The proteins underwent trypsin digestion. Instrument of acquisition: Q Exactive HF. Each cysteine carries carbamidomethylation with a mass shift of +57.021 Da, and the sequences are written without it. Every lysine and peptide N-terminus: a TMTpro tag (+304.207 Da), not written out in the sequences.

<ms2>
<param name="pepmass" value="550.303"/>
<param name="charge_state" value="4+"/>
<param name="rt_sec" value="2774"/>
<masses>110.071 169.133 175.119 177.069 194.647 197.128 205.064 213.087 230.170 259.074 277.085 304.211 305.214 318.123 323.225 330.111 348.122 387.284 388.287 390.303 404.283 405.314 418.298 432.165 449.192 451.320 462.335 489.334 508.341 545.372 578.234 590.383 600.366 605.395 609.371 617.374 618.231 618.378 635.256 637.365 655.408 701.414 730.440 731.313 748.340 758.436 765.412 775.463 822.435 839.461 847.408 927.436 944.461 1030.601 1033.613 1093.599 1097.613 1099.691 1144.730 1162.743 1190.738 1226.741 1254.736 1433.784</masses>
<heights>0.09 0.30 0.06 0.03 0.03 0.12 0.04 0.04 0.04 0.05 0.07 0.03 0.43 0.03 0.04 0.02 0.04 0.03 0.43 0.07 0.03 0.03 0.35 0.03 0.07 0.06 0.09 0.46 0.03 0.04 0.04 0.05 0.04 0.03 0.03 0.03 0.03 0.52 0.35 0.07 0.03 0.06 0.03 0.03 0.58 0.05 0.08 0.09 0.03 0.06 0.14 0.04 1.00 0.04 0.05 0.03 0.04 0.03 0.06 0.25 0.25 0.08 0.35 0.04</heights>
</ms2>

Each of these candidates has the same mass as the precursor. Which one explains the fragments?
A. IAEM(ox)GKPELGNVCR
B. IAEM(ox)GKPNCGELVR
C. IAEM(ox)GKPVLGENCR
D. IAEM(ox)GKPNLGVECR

Option C: IAEM(ox)GKPVLGENCR.

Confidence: high, 99%
Fragment matches:
175.119,y1
449.192,y3
578.234,y4
635.256,y5
748.340,y6
847.408,y7
944.461,y8
1433.784,y10
418.298,b1
489.334,b2
618.378,b3
765.412,b4
822.435,b5
1254.736,b6
318.123,y2-NH3
432.165,y3-NH3
618.231,y5-NH3
731.313,y6-NH3
927.436,y8-NH3
600.366,b3-H2O
701.414,b4-CH4SO
758.436,b5-CH4SO
1190.738,b6-CH4SO
390.303,a1
590.383,a3
1226.741,a6
169.133,internal-PV-CO
177.069,internal-M(ox)G-CO
197.128,internal-PV
205.064,internal-M(ox)G
259.074,internal-EM(ox)-H2O
277.085,internal-EM(ox)
330.111,internal-AEM(ox)-H2O
348.122,internal-AEM(ox)
637.365,internal-M(ox)GK
305.214,intact tag